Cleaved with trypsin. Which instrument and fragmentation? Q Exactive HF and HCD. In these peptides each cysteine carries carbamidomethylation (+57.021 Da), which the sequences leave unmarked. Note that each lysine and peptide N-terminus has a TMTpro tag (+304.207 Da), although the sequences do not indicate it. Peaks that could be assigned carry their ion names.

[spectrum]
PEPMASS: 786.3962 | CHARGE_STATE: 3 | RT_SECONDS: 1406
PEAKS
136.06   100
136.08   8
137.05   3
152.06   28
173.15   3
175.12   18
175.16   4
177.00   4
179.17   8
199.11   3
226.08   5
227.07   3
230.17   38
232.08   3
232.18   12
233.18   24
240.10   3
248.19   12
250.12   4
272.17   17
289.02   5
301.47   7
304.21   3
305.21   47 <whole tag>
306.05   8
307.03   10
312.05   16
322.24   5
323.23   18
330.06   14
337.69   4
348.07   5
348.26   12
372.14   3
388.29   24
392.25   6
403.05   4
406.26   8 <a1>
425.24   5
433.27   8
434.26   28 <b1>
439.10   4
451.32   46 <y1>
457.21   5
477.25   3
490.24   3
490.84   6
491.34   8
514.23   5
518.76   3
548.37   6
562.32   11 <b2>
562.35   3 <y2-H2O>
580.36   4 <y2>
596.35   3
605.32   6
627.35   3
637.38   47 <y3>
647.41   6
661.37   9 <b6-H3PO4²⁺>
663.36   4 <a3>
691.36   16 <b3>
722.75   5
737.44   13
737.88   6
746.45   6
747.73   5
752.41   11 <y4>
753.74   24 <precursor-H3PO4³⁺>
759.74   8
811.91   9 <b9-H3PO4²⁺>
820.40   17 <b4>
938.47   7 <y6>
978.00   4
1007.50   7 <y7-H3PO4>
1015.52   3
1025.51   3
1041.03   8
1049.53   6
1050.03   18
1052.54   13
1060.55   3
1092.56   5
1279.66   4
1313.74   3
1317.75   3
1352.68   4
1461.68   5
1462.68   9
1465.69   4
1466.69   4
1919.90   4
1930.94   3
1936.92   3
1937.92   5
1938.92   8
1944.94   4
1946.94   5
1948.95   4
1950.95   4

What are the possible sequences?
#1 EQEEKS[+79.9663]GEDGEK (99%)

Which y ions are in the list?
y1, y2, y3, y4 and y6.

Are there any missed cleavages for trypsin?
1 missed, following K5.

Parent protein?
Matrin-3 (Matr3, Q8K310), residues 625 to 636; number of other genes with the same peptide: 1.